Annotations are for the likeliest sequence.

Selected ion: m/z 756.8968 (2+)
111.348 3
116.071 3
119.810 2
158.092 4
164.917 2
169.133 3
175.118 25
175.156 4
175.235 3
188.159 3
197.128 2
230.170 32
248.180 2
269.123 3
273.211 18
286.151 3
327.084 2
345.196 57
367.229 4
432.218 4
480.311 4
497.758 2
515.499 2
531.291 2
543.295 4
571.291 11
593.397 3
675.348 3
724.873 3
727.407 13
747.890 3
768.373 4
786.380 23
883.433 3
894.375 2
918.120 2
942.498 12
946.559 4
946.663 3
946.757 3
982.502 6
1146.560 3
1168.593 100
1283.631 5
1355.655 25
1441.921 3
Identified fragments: {"y1-NH3": 158.092, "int(PV-CO)": 169.133, "y1": 175.118, "int(PV)": 197.128, "tag ion": 230.170, "y2-H2O": 286.151, "b1": 345.196, "y4": 432.218, "y5": 531.291, "a3": 543.295, "b3": 571.291, "y7": 727.407, "p-H2O++": 747.890, "b5-H2O": 768.373, "b5": 786.380, "b6": 883.433, "y9": 942.498, "b7": 982.502, "y11": 1168.593}
Peptide call: (tmt)-DPESQPVVGAER
ID confidence: 0.99
Not ruled out: none
Protein match: F5/8 type C domain-containing protein (CHLRE_11g467632v5, A0A2K3D7I5)
Residues: 911-922
Organism: Chlamydomonas reinhardtii

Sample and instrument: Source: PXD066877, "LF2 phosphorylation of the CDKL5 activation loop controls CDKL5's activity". Organism(s): Chlamydomonas reinhardtii. Experimental condition: method: TMT 6-plex, Q Exactive Plus. Digestion of the proteins employed trypsin. Ion dissociation was performed by HCD.